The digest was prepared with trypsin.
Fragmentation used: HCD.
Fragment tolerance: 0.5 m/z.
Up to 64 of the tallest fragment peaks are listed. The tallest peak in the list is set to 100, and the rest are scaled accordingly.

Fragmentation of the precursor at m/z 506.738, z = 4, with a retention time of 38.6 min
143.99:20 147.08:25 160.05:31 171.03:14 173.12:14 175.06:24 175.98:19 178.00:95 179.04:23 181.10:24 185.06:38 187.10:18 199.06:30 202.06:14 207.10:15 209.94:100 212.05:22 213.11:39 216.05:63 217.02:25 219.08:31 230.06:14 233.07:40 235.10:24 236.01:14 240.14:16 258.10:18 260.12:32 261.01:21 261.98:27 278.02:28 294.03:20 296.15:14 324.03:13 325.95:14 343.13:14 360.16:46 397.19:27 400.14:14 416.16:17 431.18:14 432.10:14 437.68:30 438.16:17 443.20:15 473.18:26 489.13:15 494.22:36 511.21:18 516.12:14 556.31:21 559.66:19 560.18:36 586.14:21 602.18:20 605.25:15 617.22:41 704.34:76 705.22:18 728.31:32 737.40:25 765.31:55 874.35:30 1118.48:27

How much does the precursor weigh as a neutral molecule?
2022.923 Da = 4 × (m/z − 1.00728).

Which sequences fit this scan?
SQTNLDSC(cam)PFHDQPHLK
Match probability: 0.99

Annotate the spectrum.
y(1) (147.08); y(2) (260.12); y(3) (397.19); y(4) (494.22); y(6) (737.40); y(7) (874.35); y(7)^2 (437.68); y(8)^2 (511.21); y(9) (1118.48); y(9)^2 (560.18); b(2) (216.05); b(4) (431.18); y(5)-17 (605.25); y(3)^2 or b(2)-17 (199.06)

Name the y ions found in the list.
y1, y2, y3, y4, y6, y7, y8 and y9.

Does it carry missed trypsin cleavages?
No.